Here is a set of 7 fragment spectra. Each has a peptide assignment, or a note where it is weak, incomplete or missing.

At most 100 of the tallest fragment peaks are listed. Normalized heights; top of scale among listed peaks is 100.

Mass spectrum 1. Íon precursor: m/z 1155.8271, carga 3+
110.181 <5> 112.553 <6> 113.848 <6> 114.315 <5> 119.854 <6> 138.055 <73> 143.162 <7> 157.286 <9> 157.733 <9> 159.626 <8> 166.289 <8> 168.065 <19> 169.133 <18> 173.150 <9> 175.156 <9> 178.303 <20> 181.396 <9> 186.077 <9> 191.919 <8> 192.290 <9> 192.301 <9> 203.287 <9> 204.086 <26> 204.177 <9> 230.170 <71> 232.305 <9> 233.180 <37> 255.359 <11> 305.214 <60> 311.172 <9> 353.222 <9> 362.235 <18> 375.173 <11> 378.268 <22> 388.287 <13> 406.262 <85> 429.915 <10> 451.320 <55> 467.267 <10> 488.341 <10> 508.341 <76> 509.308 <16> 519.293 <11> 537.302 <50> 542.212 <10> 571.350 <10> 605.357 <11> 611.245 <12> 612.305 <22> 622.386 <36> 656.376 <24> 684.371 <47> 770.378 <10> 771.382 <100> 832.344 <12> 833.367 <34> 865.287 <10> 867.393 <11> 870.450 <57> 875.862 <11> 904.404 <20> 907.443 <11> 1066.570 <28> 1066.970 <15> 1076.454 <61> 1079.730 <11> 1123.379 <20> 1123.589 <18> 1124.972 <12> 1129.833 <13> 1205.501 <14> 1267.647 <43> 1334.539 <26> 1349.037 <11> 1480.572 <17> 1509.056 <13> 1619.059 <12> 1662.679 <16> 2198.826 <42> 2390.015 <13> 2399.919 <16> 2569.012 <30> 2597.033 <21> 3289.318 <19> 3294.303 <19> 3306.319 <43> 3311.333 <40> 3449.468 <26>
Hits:
1) [+304.2071]-TMFC[+45.9877]AGDEEGRDSC[+45.9877]QGDSGGPVVC[+45.9877]NGK[+304.2071] (fairly high)
From protein: Kallikrein c (Klk5, Q9D140) | Position in protein: 229-255 | Organism: Mus musculus
Labelled peaks:
305.21 → whole tag
311.17 → GGPV internal
378.27 → a1
406.26 → b1
451.32 → y1
508.34 → y2
509.31 → a2
519.29 → b2-H2O
537.30 → b2
605.36 → y3-NH3
622.39 → y3
656.38 → a3
684.37 → b3
771.38 → y4
833.37 → b4
870.45 → y5
904.40 → b5
1066.57 → y7
1076.45 → b7
1123.59 → y8
1205.50 → b8
1267.65 → y10
1334.54 → b9
1662.68 → b12
2198.83 → b17
2390.02 → y20
2399.92 → b20

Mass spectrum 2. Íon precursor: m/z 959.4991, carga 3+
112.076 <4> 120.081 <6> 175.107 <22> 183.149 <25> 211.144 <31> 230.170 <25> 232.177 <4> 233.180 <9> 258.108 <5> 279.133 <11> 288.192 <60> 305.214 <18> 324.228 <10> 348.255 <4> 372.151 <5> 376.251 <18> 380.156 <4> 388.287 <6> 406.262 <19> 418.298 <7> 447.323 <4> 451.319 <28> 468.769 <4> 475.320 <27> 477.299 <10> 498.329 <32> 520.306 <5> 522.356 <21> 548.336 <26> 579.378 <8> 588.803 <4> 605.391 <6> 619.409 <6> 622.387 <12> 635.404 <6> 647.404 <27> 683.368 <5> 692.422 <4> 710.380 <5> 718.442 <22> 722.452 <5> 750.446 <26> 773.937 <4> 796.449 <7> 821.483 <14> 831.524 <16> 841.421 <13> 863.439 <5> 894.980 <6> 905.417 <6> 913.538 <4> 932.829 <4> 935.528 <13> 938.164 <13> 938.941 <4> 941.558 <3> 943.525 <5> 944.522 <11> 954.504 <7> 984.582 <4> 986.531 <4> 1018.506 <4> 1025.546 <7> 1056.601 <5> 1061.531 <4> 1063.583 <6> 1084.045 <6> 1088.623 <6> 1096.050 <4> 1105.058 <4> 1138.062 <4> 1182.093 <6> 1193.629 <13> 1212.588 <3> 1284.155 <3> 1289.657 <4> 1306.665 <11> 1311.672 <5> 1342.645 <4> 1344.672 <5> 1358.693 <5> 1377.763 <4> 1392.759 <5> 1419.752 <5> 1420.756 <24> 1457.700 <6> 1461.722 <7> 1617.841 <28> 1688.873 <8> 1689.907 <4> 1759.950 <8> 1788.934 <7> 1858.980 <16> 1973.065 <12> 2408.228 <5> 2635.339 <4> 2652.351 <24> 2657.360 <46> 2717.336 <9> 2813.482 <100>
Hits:
1) [+304.2071]-TAAVALQEEREDAVALC[+45.9877]SM[+15.9949]AK[+304.2071] (fairly high)
From protein: Isobutyryl-CoA dehydrogenase, mitochondrial (Acad8, Q9D7B6) | Position in protein: 333-353 | Organism: Mus musculus
Labelled peaks:
305.21 → whole tag
406.26 → b1
451.32 → y1
477.30 → b2
522.36 → y2
548.34 → b3
605.39 → y3-CH4SO
619.41 → a4
647.40 → b4
692.42 → y4-CH4SO
718.44 → b5
831.52 → b6
841.42 → y5-CH4SO
905.42 → y5
938.16 → precursor-CH4SO³⁺
954.50 → y6-CH4SO
986.53 → b16²⁺
1018.51 → y6
1025.55 → y7-CH4SO
1088.62 → b8
1617.84 → b12
1688.87 → b13
1858.98 → b15

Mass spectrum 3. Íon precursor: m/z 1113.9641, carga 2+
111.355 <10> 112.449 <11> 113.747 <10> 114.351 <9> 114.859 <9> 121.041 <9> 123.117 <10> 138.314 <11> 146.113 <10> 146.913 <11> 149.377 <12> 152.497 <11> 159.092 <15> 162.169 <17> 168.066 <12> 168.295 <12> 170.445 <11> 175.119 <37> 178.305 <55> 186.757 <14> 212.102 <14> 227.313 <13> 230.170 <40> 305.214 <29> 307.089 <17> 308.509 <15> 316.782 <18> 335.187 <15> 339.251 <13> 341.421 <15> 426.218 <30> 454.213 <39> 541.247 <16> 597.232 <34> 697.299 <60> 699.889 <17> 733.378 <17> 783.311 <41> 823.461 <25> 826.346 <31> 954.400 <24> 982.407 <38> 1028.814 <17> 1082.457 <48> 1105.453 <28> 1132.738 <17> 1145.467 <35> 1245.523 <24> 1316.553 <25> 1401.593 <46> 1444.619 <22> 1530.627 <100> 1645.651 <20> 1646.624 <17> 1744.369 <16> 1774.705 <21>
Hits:
1) [+304.2071]-C[+45.9877]QDEQQYAQWMAAC[+45.9877]R (fairly high)
From protein: Fermitin family homolog 3 (Fermt3, Q8K1B8) | Position in protein: 435-449 | Organism: Mus musculus
Labelled peaks:
159.09 → imm W
175.12 → y1
305.21 → whole tag
307.09 → y2-NH3
426.22 → a1
454.21 → b1
597.23 → y5
697.30 → b3
783.31 → y6
826.35 → b4
954.40 → b5
982.41 → y8
1082.46 → b6
1105.45 → precursor-NH3²⁺
1145.47 → y9
1245.52 → b7
1316.55 → b8
1401.59 → y11
1444.62 → b9
1530.63 → y12
1645.65 → y13

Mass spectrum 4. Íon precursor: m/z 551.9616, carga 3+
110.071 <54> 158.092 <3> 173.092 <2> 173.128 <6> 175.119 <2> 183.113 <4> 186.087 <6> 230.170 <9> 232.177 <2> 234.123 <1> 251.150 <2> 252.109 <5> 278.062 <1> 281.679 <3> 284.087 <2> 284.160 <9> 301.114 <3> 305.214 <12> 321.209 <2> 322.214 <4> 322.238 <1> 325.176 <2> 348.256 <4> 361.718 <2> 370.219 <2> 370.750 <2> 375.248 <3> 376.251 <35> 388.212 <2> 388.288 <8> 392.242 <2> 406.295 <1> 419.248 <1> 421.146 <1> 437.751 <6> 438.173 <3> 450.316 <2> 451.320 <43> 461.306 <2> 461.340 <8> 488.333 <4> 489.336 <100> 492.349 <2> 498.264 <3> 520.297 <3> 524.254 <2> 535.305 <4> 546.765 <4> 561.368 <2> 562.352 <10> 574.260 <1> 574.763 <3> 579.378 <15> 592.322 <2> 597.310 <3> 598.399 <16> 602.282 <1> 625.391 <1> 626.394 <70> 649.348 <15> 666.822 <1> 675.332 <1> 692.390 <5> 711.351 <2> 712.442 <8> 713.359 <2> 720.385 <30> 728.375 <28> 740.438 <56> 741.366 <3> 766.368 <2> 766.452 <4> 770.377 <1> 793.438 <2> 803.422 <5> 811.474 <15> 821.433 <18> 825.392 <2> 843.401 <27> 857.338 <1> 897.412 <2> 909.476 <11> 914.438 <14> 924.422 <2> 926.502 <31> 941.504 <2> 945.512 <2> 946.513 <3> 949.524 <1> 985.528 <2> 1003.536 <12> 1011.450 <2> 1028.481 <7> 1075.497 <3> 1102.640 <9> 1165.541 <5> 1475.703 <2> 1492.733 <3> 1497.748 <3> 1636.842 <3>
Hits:
1) [+304.2071]-ALHNADC[+45.9877]QK[+304.2071] (fairly high)
Labelled peaks:
110.07 → imm H
158.09 → NA-CO internal
186.09 → NA internal
251.15 → LH internal
252.11 → HN internal
278.06 → C[+45.9877]Q internal
281.68 → y2-NH3²⁺
301.11 → NAD internal
305.21 → whole tag
348.26 → a1
361.72 → b4-H2O²⁺
376.25 → b1
438.17 → HNAD internal
451.32 → y1
461.34 → a2
489.34 → b2
561.37 → y2-H2O
562.35 → y2-NH3
574.76 → y7-NH3²⁺
579.38 → y2
598.40 → a3
602.28 → b8²⁺
626.39 → b3
711.35 → y3-NH3
712.44 → a4
728.38 → y3
740.44 → b4
811.47 → b5
825.39 → y4-H2O
843.40 → y4
897.41 → y5-NH3
909.48 → b6-NH3
914.44 → y5
926.50 → b6
1011.45 → y6-NH3
1028.48 → y6
1075.50 → b7
1165.54 → y7

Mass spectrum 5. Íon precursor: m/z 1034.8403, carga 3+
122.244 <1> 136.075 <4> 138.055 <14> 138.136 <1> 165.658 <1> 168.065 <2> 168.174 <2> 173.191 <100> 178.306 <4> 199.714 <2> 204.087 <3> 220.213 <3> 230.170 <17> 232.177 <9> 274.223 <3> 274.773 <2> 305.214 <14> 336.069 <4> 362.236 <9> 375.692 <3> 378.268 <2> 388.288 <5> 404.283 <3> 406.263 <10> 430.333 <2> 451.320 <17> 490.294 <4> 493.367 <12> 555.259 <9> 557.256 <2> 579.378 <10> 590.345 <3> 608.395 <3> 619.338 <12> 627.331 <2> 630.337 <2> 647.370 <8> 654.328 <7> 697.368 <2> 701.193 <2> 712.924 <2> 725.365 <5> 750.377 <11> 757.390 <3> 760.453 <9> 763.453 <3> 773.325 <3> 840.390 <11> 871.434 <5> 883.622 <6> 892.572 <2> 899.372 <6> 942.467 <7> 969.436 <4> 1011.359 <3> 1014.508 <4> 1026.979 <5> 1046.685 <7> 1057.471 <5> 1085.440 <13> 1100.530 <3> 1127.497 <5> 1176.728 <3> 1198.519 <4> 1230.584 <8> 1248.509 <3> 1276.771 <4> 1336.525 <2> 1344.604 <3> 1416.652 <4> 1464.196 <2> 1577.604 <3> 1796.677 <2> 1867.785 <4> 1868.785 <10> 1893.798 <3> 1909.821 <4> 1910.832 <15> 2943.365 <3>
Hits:
1) [+304.2071]-GQEMC[+45.9877]ADYSENTFTEYK[+304.2071]K[+304.2071] (fairly high)
From protein: Vitamin D-binding protein (Gc, P21614) | Position in protein: 403-420 | Organism: Mus musculus
Labelled peaks:
136.08 → imm Y
305.21 → whole tag
362.24 → b1
451.32 → y1
490.29 → b2
619.34 → b3
750.38 → b4
883.62 → y2
899.37 → b5
1046.69 → y3
1085.44 → b7
1248.51 → b8
1276.77 → y5

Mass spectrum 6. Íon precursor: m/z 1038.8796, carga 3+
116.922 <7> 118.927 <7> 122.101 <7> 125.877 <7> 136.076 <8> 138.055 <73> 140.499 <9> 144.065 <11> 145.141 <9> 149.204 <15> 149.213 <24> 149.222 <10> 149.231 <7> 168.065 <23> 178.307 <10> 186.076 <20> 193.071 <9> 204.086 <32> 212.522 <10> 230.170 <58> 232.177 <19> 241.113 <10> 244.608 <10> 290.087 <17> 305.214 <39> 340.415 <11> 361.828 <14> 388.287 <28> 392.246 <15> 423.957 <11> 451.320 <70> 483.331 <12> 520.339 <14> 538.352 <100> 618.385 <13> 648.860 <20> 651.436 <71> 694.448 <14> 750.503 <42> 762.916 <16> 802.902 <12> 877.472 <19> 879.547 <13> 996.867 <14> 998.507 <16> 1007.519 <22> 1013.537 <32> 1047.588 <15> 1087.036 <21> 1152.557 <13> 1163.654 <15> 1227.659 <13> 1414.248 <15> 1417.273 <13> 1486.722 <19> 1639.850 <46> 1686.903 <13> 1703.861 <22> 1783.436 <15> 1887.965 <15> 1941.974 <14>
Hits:
1) [TMTpro]-SEMK[TMTpro]M[Oxidation]EIDDLASNM[Oxidation]EVISK[TMTpro] (low)
2) [TMTpro]-SEM[Oxidation]K[TMTpro]MEIDDLASNM[Oxidation]EVISK[TMTpro] (low)
From protein: Myosin-1 (Myh1, Q5SX40) | Position in protein: 1229-1247 | Organism: Mus musculus
Labelled peaks (top candidate):
305.21 → whole tag
392.25 → b1
451.32 → y1
520.34 → y2-H2O
538.35 → y2
651.44 → y3
750.50 → y4
879.55 → y5
1163.65 → y8-CH4SO
1227.66 → y8
1639.85 → b9-CH4SO
1703.86 → b9
1887.97 → b11

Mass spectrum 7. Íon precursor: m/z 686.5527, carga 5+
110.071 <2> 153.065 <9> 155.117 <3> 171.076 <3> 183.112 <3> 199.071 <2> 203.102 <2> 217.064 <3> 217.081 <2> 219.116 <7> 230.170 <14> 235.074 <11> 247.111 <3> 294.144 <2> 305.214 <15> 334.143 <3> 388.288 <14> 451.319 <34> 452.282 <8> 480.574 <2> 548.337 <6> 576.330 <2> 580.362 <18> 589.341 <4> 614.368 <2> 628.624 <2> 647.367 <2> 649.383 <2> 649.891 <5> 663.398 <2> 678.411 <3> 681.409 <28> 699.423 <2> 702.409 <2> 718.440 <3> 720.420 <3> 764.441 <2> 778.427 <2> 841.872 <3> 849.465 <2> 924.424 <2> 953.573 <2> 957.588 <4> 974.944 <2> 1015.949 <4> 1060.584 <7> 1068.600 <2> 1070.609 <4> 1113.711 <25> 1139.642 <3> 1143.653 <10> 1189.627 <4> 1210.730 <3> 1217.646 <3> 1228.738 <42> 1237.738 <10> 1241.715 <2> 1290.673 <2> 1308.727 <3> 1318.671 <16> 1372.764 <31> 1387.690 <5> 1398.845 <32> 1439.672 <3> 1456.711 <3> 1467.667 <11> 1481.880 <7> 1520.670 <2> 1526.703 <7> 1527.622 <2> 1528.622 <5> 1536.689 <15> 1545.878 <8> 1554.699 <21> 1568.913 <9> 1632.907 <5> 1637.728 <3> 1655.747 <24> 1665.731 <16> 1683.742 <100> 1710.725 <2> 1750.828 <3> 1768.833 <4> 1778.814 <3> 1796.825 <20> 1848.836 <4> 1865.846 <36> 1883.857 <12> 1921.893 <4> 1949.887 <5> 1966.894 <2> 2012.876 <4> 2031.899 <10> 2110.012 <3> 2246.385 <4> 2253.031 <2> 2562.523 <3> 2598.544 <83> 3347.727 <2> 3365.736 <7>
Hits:
1) [+304.2071]-FHTVRDEEC[+45.9877]SELSM[+15.9949]VADK[+304.2071]TEK[+304.2071] (fairly high)
Labelled peaks:
110.07 → imm H
199.07 → SE-H2O internal
217.06 → SM[+15.9949]-H2O internal
217.08 → SE internal
219.12 → M[+15.9949]V-CO internal
235.07 → SM[+15.9949] internal
247.11 → M[+15.9949]V internal
305.21 → whole tag
334.14 → SM[+15.9949]V internal
451.32 → y1
452.28 → b1
548.34 → DK[+304.2071] internal
580.36 → y2
589.34 → b2
628.62 → b13³⁺
649.38 → DK[+304.2071]T internal
663.40 → y3-H2O
681.41 → y3
718.44 → VADK[+304.2071] internal
720.42 → ADK[+304.2071]T internal
764.44 → y8-H2O²⁺
778.43 → DK[+304.2071]TE internal
1015.95 → b14²⁺
1060.58 → b6
1113.71 → y4
1189.63 → b7
1210.73 → y5-H2O
1228.74 → y5
1290.67 → a8
1318.67 → b8
1398.85 → y7
1439.67 → a9
1467.67 → b9
1481.88 → y8-CH4SO
1526.70 → a10
1536.69 → b10-H2O
1545.88 → y8
1554.70 → b10
1568.91 → y9-CH4SO
1632.91 → y9
1655.75 → a11
1665.73 → b11-H2O
1683.74 → b11
1768.83 → a12
1778.81 → b12-H2O
1796.83 → b12
1865.85 → b13-H2O
1883.86 → b13
1966.89 → b14-CH4SO
2012.88 → b14-H2O

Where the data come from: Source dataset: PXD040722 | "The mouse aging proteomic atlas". The sample was taken from Mus musculus. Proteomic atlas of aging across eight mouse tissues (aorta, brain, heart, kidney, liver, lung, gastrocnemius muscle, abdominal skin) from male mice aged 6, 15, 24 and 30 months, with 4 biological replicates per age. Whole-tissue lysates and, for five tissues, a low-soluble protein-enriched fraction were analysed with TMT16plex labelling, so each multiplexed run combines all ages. The proteins underwent trypsin digestion. Instrument = Orbitrap Fusion Lumos.